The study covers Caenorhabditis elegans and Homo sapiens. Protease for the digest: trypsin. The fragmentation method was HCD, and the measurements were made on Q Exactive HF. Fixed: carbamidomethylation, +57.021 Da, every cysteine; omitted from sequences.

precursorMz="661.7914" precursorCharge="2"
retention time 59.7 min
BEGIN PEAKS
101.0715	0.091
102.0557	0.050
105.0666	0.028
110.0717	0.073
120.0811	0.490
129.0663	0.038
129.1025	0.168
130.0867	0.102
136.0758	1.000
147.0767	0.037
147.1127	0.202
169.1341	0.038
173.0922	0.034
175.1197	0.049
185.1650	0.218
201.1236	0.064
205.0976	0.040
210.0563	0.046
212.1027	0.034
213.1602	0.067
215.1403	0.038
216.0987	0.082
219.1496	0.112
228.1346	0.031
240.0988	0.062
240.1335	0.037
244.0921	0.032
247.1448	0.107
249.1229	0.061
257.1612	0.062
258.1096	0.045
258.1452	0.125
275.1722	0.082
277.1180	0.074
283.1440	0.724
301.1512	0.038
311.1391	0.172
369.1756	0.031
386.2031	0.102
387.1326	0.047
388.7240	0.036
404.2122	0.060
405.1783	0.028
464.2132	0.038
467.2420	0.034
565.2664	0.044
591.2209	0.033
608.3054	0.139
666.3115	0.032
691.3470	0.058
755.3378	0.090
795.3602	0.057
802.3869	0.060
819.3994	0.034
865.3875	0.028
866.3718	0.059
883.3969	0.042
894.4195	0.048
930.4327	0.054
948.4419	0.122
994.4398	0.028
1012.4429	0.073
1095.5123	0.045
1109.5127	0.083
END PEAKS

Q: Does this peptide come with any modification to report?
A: Yes. Modification(s): oxidation on M5.

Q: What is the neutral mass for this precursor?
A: Taking the proton mass 1.00728 off the m/z and then multiplying by 2 gives 1321.568 Da.

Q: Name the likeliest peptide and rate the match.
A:
- YFEQM[Oxidation]GFEQK [high]

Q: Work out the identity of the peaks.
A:
| m/z | ion |
|---|---|
| 147.1127 | y_1 |
| 275.1722 | y_2 |
| 404.2122 | y_3 |
| 608.3054 | y_5 |
| 755.3378 | y_6 |
| 883.3969 | y_7 |
| 1012.4429 | y_8 |
| 311.1391 | b_2 |
| 129.1025 | y_1-H2O |
| 130.0867 | y_1-NH3 |
| 257.1612 | y_2-H2O |
| 258.1452 | y_2-NH3 |
| 386.2031 | y_3-H2O |
| 819.3994 | y_7-CH4SO |
| 865.3875 | y_7-H2O |
| 866.3718 | y_7-NH3 |
| 948.4419 | y_8-CH4SO |
| 994.4398 | y_8-H2O |
| 1095.5123 | y_9-CH4SO |
| 283.1440 | a_2 |
| 205.0976 | internal-GF |
| 240.0988 | internal-EQ-H2O |
| 249.1229 | internal-FE-CO |
| 258.1096 | internal-EQ |
| 277.1180 | internal-FE |
| 405.1783 | internal-FEQ |
| 101.0715 | imm. Q |
| 102.0557 | imm. E |
| 120.0811 | imm. F |
| 136.0758 | imm. Y |